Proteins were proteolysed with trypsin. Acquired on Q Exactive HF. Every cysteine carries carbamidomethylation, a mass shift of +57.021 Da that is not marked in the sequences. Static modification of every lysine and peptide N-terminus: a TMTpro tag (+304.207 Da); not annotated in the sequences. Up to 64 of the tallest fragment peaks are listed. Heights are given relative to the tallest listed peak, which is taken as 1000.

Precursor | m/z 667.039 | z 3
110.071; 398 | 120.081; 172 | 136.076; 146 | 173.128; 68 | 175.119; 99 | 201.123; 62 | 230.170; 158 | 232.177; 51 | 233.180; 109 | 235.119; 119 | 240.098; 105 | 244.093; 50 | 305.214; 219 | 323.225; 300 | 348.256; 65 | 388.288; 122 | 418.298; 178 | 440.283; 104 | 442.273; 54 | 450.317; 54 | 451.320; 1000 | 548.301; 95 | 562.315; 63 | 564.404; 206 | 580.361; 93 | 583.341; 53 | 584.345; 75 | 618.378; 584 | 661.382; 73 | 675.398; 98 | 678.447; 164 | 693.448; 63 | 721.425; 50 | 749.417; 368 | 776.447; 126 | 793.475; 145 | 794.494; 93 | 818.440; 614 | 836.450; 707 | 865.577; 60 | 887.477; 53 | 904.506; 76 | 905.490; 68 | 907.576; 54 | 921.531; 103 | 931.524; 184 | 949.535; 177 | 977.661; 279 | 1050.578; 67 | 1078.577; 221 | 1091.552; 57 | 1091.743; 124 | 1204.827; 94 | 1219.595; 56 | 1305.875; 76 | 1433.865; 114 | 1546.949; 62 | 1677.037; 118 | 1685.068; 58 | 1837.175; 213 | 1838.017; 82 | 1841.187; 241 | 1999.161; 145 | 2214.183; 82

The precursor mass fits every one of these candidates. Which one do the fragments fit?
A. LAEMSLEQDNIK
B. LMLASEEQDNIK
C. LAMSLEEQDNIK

Best fit: A
b and y ion matches: 12 for A, 9 for B and 9 for C.

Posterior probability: 99%
Fragment matches: {"173.13": "internal SL-CO", "201.12": "internal SL", "244.09": "internal QD", "305.21": "intact tag", "418.30": "b1", "451.32": "y1", "564.40": "y2", "618.38": "b3", "678.45": "y3", "721.43": "a4", "749.42": "b4", "776.45": "y4-NH3", "793.48": "y4", "818.44": "b5-H2O", "836.45": "b5", "904.51": "y5-NH3", "921.53": "y5", "931.52": "b6-H2O", "949.54": "b6", "1050.58": "y6", "1078.58": "b7"}